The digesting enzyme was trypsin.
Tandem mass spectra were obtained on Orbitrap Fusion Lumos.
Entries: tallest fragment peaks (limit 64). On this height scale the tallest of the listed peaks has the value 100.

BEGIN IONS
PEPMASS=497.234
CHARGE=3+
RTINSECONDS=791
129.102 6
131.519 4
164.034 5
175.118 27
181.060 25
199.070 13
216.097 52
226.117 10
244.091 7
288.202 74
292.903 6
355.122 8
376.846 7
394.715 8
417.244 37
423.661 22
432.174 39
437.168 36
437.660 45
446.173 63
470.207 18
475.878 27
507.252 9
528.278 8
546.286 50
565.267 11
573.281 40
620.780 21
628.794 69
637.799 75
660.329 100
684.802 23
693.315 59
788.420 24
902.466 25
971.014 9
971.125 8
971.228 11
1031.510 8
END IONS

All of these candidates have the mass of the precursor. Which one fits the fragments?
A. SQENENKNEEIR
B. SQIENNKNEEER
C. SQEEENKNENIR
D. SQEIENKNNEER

SQENENKNEEIR, candidate A. Matching b and y ions: 12 for A, 3 for B, 5 for C and 4 for D.

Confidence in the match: 0.99
Annotation:
- 175.12: y1
- 199.07: b2-NH3
- 216.10: b2
- 244.09: int(EN)
- 288.20: y2
- 394.72: y6²⁺
- 417.24: y3
- 507.25: y8-H2O²⁺
- 528.28: y4-H2O
- 546.29: y4
- 573.28: y9²⁺
- 628.79: y10-H2O²⁺
- 637.80: y10²⁺
- 660.33: y5
- 693.32: y11-NH3²⁺
- 788.42: y6
- 902.47: y7
- 1031.51: y8